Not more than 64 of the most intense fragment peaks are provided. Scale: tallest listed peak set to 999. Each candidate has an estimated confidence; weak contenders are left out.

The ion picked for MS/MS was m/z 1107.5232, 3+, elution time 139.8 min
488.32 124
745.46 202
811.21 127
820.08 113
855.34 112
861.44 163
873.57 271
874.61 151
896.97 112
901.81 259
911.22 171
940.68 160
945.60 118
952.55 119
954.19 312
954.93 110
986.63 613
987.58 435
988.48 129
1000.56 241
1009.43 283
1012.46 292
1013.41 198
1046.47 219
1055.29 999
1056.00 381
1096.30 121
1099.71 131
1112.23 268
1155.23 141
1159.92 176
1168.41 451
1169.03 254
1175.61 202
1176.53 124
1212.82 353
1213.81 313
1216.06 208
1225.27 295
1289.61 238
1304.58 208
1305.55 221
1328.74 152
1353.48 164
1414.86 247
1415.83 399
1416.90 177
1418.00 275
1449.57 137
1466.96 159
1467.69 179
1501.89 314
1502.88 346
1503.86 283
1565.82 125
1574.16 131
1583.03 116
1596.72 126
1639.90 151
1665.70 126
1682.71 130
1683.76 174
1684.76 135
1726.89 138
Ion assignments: 488.32 is y4, 745.46 is y6 +QE, 873.57 is y7 +Q, 986.63 is y8 +L, 1099.71 is y9 +I, 1212.82 is y10 +L, 1414.86 is y12 +SD, 1501.89 is y13 +S, 820.08 is y14++ +H, 1009.43 is y18++, 1155.23 is y20++ +YE, 1502.88 is y25++, 1012.46 is b6, 1175.61 is b7 +Y, 1304.58 is b8 +E, 1682.71 is b12, 954.19 is b14++ +HS, 1055.29 is b16++ +SD, 1168.41 is b18++ +LI, 1466.96 is b23++, 1665.70 is b12-NH3, 874.61 is y7 isotope, 987.58 is y8 isotope, 1013.41 is b6 isotope, 1176.53 is b7 isotope, 1213.81 is y10 isotope
Assignment: (+229.16)-SYEC(+57.02)NEYEGSFSHSSDLILQQEVLTR
ID confidence: 99%
PTMs: a TMT 6/10/11-plex tag on the N-terminus and carbamidomethylation on C4 | Calculated mass: 3319.5506 Da | Mass error: -0.8 ppm | Cleavages seen: 14 of 25 | Measured neutral mass: 3319.548 Da | Order taken from the database: Y2-E6, G9-S12, S15-D16, Q21-E22, L24-R26

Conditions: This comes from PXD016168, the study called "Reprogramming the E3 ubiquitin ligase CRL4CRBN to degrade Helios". The sample was prepared from Homo sapiens. The sample: run type: fraction series; strain: Jurkat; material: cells; health: T-cell acute lymphoblastic leukemia cell line; time: 4 hours; tmt channels: vehicle (DMSO) x3, ALV1 1 µM, ALV2 1 µM; fraction: 15. Proteolysis: trypsin. Spectra were recorded on Orbitrap Fusion Lumos using CID fragmentation. MS2 resolution: low (0.5 m/z tolerance).